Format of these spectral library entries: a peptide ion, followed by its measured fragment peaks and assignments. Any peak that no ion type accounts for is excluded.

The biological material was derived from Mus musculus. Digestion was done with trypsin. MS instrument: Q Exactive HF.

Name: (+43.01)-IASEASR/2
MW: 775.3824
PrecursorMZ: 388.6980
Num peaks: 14
60.045 2 imm. S
84.045 3 imm. E-18
86.097 84 imm. L/I
129.102 100 a1
157.097 28 b1
158.093 8 y1-17
175.119 19 y1
217.081 3 int(SE)
228.134 2 b2
245.126 10 y2-17
333.190 17 y3
462.235 5 y4
549.263 29 y5
620.300 22 y6
Reliability: very likely

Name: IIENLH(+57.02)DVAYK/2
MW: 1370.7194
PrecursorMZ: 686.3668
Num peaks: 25
129.102 48 y1-18
130.086 39 y1-17
136.076 48 imm. Y
147.113 55 y1
199.181 100 a2
207.113 10 int(AY-28)
227.176 33 b2
235.107 10 int(AY)
310.115 17 int(H(+57.02)D)
310.176 30 y2
357.177 11 int(IEN)
381.218 12 y3
395.193 33 y6(2+)
409.182 9 int(H(+57.02)DV)
480.289 15 y4
595.309 19 y5
789.388 41 y6
892.455 30 b7
902.481 18 y7
991.524 14 b8
1016.519 21 y8
1062.561 21 b9
1127.550 21 y9-18
1145.559 63 y9
1258.641 17 y10
Reliability: very likely